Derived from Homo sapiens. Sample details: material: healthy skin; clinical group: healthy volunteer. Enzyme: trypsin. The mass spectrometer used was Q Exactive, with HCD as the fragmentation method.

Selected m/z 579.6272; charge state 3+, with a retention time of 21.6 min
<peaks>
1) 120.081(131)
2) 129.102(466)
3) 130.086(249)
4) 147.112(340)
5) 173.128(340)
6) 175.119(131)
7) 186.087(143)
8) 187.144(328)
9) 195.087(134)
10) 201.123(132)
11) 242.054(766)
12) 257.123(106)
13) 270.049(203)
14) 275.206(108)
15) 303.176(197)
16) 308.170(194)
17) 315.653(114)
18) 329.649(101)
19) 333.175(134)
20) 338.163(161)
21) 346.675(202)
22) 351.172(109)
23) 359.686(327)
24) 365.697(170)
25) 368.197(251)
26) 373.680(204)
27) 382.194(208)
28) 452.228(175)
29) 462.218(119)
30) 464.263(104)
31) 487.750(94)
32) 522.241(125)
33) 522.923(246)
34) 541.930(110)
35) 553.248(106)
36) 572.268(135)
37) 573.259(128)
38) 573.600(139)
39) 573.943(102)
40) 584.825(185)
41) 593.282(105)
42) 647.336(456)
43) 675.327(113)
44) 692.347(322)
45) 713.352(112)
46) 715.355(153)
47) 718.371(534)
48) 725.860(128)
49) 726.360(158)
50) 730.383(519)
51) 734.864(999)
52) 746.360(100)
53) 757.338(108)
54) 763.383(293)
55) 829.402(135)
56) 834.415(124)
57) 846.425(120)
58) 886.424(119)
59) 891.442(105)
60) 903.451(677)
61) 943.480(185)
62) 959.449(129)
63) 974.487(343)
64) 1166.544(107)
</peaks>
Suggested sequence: LGHGVNNAAGQAGKEADK
Match confidence: confident, 99%
PTMs: none; Monoisotopic mass: 1735.8602 Da; Bond coverage: 13 of 17; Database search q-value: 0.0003; Observed mass: 1735.860 Da; Stretches of unproven order: G4-V5, G13-K14, A16-D17
Annotated peaks: 129.10 (y1-18), 130.09 (y1-17), 147.11 (y1), 186.09 (internal NA), 195.09 (internal GH), 257.12 (internal NAA), 308.17 (b3), 315.65 (y6-17^2), 333.18 (y3), 338.16 (b7-17^2), 346.68 (b7^2), 351.17 (y7-17^2), 359.69 (y7^2), 373.68 (b8-17^2), 382.19 (b8^2), 452.23 (y9^2), 462.22 (y4), 464.26 (b5), 487.75 (y10^2), 522.92 (y16^3), 541.93 (y17^3), 573.94 (parent-17^3), 647.34 (y6), 675.33 (b7-17), 692.35 (b7), 715.36 (y15^2), 718.37 (y7), 746.36 (b8-17), 763.38 (b8), 829.40 (y8-17), 834.42 (b9), 846.43 (y8), 886.42 (y9-17), 891.44 (b10), 903.45 (y9), 974.49 (y10)